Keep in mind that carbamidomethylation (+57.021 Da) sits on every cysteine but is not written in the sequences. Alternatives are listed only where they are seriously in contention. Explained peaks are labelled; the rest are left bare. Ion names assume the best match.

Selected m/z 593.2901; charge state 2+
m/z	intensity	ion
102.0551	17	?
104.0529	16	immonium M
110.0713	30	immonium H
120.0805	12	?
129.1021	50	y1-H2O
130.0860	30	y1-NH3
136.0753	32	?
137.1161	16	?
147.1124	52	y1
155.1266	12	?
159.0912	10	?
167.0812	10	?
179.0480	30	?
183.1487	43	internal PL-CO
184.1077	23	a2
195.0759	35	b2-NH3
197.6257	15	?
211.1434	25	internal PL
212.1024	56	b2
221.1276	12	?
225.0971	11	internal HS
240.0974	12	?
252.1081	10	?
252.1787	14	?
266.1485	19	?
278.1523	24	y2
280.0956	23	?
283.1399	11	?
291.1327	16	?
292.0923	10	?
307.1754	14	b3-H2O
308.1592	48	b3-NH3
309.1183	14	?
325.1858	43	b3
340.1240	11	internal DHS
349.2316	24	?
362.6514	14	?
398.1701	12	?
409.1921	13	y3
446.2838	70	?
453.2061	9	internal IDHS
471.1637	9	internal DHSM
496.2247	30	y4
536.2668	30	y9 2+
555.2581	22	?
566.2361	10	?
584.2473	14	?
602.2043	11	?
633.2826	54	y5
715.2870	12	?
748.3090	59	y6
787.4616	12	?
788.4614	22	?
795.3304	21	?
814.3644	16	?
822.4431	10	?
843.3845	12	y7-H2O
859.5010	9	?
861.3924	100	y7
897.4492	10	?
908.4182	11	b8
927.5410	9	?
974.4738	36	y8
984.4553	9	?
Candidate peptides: {"NPLIDHSMMK": 0.99}
Precursor error: -2.2 ppm | Bond coverage: 9 of 9 | Protein match: Centrosomal protein of 78 kDa (CEP78, Q5JTW2) | Organism: Homo sapiens | Order not fixed by the main ion series: none

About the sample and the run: The origin of the sample is Homo sapiens. Experimental condition: strain: HEK293; material: cells; extract: total proteome; method: SILAC labelling; fraction: 05. The digestion used trypsin. How were the ions fragmented? By HCD.